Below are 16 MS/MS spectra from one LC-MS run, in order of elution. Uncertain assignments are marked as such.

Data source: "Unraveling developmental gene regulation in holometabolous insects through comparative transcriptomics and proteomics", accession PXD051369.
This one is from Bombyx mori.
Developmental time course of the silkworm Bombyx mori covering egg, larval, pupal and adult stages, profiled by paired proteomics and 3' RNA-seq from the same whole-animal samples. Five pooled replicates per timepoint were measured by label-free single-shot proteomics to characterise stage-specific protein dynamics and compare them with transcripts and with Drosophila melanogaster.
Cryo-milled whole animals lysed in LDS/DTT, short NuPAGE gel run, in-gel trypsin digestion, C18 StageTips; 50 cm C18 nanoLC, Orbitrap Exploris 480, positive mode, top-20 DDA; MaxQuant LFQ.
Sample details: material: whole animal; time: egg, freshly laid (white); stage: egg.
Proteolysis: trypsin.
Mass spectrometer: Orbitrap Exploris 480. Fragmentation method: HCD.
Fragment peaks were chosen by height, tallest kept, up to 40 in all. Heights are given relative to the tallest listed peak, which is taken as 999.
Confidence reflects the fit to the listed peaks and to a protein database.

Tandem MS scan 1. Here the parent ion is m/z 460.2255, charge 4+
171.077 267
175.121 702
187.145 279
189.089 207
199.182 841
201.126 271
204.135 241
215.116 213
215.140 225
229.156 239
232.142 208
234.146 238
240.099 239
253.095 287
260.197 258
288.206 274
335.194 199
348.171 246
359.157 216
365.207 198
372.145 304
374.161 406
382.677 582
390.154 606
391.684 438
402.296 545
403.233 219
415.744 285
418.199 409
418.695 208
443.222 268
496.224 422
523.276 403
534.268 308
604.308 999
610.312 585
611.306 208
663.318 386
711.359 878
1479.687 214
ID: RAHGTDGSASSVTSSTTSK with an M+1 precursor
Posterior probability: 90%
From protein: 26S proteasome non-ATPase regulatory subunit 1 (A0A8R2AM35) | Measured neutral mass: 1836.873 Da (M+1 peak)
Fragment assignments:
234.146	y2
335.194	y3
610.312	y6
711.359	y7
365.207	b3
523.276	b5
348.171	b7 2+
391.684	b8 2+
382.677	b8-H2O 2+
418.199	b9-H2O 2+
418.695	b9-NH3 2+

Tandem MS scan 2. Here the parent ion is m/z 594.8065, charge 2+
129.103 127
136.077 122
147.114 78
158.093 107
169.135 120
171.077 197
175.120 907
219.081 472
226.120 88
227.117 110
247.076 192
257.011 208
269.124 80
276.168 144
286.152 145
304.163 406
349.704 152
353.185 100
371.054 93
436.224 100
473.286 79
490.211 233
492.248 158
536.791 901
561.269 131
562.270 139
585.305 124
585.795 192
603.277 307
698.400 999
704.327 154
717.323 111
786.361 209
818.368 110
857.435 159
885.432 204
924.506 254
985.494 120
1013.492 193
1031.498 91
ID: DMSRPQAVQR with an M+1 precursor
Posterior probability: 99%
From protein: 40S ribosomal protein S26 (RpS26, Q5UAL7) | Measured neutral mass: 1187.598 Da (M+1 peak)
Fragment assignments:
175.120	y1
473.286	y4
698.400	y6
349.704	y6 2+
536.791	y9 2+
247.076	b2
490.211	b4
786.361	b7
885.432	b8
1013.492	b9
158.093	y1-NH3
286.152	y2-NH3
924.506	y8-NH3
219.081	a2
857.435	a8
985.494	a9
585.305	parent-H2O 2+
585.795	parent-NH3 2+
226.120	internal PQ

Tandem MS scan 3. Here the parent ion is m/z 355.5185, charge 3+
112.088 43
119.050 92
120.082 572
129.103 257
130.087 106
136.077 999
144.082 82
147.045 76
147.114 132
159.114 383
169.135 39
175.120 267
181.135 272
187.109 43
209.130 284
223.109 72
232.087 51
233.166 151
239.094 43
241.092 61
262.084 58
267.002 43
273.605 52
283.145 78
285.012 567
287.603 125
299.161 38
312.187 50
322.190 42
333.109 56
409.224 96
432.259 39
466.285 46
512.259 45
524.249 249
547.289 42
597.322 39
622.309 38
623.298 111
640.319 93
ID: YFIQNNHK with an M+1 precursor
Posterior probability: 55%
Measured neutral mass: 1063.534 Da (M+1 peak)
Fragment assignments:
147.114	y1
512.259	y4
640.319	y5
129.103	y1-H2O
130.087	y1-NH3
623.298	y5-NH3
283.145	a2
120.082	immonium F
136.077	immonium Y

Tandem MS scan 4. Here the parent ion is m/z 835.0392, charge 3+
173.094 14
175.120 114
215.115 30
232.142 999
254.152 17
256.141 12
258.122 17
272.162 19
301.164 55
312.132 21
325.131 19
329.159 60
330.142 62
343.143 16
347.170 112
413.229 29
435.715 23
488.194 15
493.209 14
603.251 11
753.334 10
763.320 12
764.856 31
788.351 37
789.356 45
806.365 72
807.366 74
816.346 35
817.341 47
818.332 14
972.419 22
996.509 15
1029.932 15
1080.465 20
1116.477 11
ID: LGTATDGENDHSVYGDDRADTHR with an M+1 precursor
Posterior probability: 90%
From protein: 30K protein 8 (100146102, H9J4M4) | Measured neutral mass: 2502.096 Da (M+1 peak)
Fragment assignments:
175.120	y1
413.229	y3
435.715	y7 2+
764.856	y13 2+
972.419	y17 2+
1029.932	y18 2+
1080.465	y19 2+
272.162	b3
254.152	b3-H2O

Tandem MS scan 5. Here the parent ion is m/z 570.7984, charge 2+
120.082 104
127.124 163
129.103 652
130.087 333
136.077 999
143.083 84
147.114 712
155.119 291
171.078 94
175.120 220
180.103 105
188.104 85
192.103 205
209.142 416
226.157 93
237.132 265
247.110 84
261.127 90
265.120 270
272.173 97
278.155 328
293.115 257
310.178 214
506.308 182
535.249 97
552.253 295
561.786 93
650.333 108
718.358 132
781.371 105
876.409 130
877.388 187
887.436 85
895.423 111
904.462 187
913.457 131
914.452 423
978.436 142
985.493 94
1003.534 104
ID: HVQDK(ac)MNVK
Posterior probability: 90%
From protein: Egg-specific protein (693022, Q17219) | Measured neutral mass: 1139.582 Da
Fragment assignments:
147.114	y1
904.462	y7
1003.534	y8
237.132	b2
650.333	b5
781.371	b6
895.423	b7
129.103	y1-H2O
130.087	y1-NH3
887.436	y7-NH3
209.142	a2
561.786	parent-H2O 2+

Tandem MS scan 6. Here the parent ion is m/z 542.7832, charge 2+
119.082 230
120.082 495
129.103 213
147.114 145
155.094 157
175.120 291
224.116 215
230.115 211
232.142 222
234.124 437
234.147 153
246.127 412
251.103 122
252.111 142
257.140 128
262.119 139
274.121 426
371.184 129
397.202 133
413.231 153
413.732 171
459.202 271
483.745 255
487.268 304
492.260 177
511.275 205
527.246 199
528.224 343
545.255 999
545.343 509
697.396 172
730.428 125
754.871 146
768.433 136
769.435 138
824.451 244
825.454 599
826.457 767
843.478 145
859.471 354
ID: unknown
Measured neutral mass: 1083.552 Da

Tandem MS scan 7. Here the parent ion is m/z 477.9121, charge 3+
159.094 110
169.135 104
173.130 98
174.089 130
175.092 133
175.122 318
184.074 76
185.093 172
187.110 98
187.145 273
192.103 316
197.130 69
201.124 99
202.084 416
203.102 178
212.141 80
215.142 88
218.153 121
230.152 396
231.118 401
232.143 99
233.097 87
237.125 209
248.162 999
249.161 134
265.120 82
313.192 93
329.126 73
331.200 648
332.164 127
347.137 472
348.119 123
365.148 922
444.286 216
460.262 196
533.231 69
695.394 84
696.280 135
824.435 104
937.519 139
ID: YTTELENHP(ox)LAK
Posterior probability: 40%
Measured neutral mass: 1430.714 Da
Fragment assignments:
218.153	y2
444.286	y4
695.394	y6
824.435	y7
937.519	y8
265.120	b2
201.124	y2-NH3
460.262	y8-H2O 2+
237.125	a2

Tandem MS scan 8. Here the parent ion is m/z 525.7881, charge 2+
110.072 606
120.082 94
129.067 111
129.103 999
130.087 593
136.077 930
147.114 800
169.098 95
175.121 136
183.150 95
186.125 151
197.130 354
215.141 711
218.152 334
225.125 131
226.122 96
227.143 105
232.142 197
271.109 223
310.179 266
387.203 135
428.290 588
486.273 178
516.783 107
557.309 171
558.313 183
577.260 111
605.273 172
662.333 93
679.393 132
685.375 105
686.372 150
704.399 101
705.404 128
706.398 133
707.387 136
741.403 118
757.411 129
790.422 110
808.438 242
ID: ELENHPLAK
Posterior probability: 99%
Measured neutral mass: 1049.562 Da
Fragment assignments:
147.114	y1
218.152	y2
428.290	y4
679.393	y6
808.438	y7
129.103	y1-H2O
130.087	y1-NH3
790.422	y7-H2O
225.125	b2-H2O
605.273	b5-H2O
215.141	a2
516.783	parent-H2O 2+
110.072	immonium H

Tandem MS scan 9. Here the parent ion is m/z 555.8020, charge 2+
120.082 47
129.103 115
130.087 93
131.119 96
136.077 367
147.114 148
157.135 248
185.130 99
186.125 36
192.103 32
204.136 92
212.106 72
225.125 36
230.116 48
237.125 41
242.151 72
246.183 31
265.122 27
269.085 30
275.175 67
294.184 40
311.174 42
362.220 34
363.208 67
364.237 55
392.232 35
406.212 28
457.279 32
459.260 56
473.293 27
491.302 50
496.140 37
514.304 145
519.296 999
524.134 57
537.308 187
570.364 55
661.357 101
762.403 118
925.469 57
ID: ALYTGSELAGK with an M+1 precursor
Posterior probability: 99%
Measured neutral mass: 1109.589 Da (M+1 peak)
Fragment assignments:
147.114	y1
204.136	y2
275.175	y3
661.357	y7
762.403	y8
925.469	y9
185.130	b2
129.103	y1-H2O
130.087	y1-NH3
186.125	y2-H2O
157.135	a2
242.151	internal LAG
136.077	immonium Y

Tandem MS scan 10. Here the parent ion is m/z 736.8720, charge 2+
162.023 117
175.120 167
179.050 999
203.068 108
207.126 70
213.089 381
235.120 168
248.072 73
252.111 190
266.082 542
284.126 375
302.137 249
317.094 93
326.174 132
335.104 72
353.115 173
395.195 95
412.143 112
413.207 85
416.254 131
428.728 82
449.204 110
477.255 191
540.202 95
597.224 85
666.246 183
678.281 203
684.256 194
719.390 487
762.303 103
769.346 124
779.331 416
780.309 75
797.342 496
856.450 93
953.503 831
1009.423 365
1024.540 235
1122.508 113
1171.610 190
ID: DSVFAPHPK(cam)FDR
Posterior probability: 65%
Close rivals: DSVFAPHPKFD(cam)R [10%]
The fragments leave the site open.
Measured neutral mass: 1471.729 Da
Fragment assignments, taking the likeliest candidate:
175.120	y1
719.390	y5
856.450	y6
428.728	y6 2+
953.503	y7
477.255	y7 2+
1024.540	y8
1171.610	y9
203.068	b2
302.137	b3
449.204	b4
284.126	b3-H2O

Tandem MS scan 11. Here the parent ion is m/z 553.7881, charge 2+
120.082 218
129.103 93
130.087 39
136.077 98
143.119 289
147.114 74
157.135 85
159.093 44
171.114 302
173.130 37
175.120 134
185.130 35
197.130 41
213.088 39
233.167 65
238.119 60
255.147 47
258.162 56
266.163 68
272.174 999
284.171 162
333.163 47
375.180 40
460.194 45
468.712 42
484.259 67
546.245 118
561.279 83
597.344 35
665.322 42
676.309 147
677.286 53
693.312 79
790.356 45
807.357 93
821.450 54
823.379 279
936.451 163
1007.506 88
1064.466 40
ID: VALFDNYHK
Posterior probability: 99%
From protein: EndoU domain-containing protein (101740108, A0A8R2APU2) | Measured neutral mass: 1105.562 Da
Fragment assignments:
147.114	y1
284.171	y2
561.279	y4
676.309	y5
823.379	y6
936.451	y7
1007.506	y8
171.114	b2
129.103	y1-H2O
130.087	y1-NH3
266.163	y2-H2O
143.119	a2
157.135	internal AL-CO
185.130	internal AL
120.082	immonium F
136.077	immonium Y

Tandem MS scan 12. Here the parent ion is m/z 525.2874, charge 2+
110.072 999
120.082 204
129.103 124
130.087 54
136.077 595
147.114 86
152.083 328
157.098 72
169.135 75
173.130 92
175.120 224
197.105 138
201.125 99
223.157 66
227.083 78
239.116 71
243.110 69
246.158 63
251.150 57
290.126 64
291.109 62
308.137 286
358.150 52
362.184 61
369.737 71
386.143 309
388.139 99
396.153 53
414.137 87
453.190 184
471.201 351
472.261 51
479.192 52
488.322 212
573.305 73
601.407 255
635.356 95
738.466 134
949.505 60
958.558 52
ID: VGADIAVEFK with an M+1 precursor
Posterior probability: 45%
Measured neutral mass: 1048.560 Da (M+1 peak)
Fragment assignments:
147.114	y1
949.505	y9
157.098	b2
130.087	y1-NH3
129.103	a2
120.082	immonium F

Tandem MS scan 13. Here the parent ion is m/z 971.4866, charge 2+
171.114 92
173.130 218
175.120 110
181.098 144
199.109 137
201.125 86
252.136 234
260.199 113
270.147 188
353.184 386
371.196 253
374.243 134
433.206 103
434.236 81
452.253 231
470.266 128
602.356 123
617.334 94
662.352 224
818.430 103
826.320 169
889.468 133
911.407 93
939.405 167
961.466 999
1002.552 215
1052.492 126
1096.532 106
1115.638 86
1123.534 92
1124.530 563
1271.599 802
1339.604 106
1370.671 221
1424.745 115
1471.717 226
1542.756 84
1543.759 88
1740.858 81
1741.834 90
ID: GEC(cam)GIGDHILATDIDNLK with an M+1 precursor
Posterior probability: 90%
Measured neutral mass: 1940.959 Da (M+1 peak)
Fragment assignments:
260.199	y2
374.243	y3
602.356	y5
818.430	y7
889.468	y8
1002.552	y9
1115.638	y10
1424.745	y13
826.320	b8
939.405	b9
1052.492	b10
1123.534	b11
1339.604	b13
911.407	a9
1124.530	b11 isotope

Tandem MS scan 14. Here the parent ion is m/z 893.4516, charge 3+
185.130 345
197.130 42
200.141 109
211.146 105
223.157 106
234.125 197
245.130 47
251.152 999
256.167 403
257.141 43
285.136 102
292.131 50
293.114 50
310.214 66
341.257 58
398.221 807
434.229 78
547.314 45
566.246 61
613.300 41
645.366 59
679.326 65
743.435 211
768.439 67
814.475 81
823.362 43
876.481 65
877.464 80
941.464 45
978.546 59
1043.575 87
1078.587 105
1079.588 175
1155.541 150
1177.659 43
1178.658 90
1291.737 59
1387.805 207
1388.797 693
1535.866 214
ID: LAALPVGTEHDSPFATEYVLC(cam)C(cam)VK with an M+1 precursor
Posterior probability: 60%
Measured neutral mass: 2677.333 Da (M+1 peak)
Fragment assignments:
566.246	y4
679.326	y5
941.464	y7
185.130	b2
256.167	b3

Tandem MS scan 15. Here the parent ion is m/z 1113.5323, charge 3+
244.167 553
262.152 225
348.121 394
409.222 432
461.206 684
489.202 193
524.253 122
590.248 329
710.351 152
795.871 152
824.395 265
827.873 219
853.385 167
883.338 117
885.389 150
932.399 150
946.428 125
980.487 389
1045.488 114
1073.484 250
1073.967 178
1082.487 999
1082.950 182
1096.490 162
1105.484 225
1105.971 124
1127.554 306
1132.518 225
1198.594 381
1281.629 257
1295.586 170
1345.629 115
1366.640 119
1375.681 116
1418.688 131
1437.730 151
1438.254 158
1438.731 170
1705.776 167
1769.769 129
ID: D(-h2o)DYLTPEGLVDKPELYAAAYSLNEENSDPK
Posterior probability: 20%
Close rivals: DD(-h2o)YLTPEGLVDKPELYAAAYSLNEENSDPK [20%]
The fragments leave the site open.
Measured neutral mass: 3337.575 Da
Fragment assignments, taking the likeliest candidate:
244.167	y2
932.399	y8
1045.488	y9
1132.518	y10
1295.586	y11
489.202	b4
590.248	b5
827.873	y15-NH3 2+
348.121	a3
461.206	a4

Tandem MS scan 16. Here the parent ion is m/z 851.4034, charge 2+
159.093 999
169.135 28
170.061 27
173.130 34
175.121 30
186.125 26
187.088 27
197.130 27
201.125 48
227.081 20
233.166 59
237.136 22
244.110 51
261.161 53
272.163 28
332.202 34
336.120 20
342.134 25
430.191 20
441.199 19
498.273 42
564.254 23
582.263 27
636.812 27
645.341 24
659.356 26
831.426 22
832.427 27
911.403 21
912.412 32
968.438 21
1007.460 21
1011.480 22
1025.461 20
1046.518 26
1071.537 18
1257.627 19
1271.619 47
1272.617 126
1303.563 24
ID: WGWPEDVWFHVDK with an M+1 precursor
Posterior probability: 85%
From protein: Coiled-coil domain-containing protein 25 (692794, Q2F6C5) | Measured neutral mass: 1700.792 Da (M+1 peak)
Fragment assignments:
498.273	y4
645.341	y5
831.426	y6
1271.619	y10
244.110	b2
430.191	b3
237.136	internal HV
342.134	internal PED
441.199	internal PEDV
159.093	immonium W
832.427	y6 isotope
1272.617	y10 isotope